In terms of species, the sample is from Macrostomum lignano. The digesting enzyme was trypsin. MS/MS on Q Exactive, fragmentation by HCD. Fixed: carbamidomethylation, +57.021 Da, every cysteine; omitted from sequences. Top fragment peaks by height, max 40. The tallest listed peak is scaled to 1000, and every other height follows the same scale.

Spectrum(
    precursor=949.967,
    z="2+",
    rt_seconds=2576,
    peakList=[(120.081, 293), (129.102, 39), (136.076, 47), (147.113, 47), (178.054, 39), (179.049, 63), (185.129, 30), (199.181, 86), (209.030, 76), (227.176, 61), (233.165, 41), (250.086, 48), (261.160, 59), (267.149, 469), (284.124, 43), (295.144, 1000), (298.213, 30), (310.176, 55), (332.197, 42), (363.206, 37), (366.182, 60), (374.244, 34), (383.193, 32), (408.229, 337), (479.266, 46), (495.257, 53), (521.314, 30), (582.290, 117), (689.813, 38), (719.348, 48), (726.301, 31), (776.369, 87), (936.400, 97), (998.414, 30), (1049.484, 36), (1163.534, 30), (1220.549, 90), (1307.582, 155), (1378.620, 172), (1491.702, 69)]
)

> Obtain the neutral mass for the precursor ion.
By the relation M = (m/z − 1.00728) × 2, M is 1897.919 Da.

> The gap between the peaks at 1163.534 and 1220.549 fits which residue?
Taking the difference yields 57.015, in agreement with glycine (G), residue mass 57.021.

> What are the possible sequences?
FFIIASGNLCGHSGGAYK
Probability correct: 99%
Not ruled out: nothing close

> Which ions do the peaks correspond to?
295.144	b2
267.149	a2
408.229	b3
120.081	immonium F
1378.620	y14
1307.582	y13
582.290	y6
936.400	y9
1220.549	y12
776.369	y8
199.181	int II-CO
1491.702	y15
227.176	int II
261.160	int FI
310.176	y2
495.257	y5
719.348	y7
136.076	immonium Y
147.113	y1
233.165	int FI-CO
129.102	y1-H2O
689.813	y14++
1049.484	y10
374.244	int FII
298.213	int IIA
521.314	b4
185.129	int IA
1163.534	y11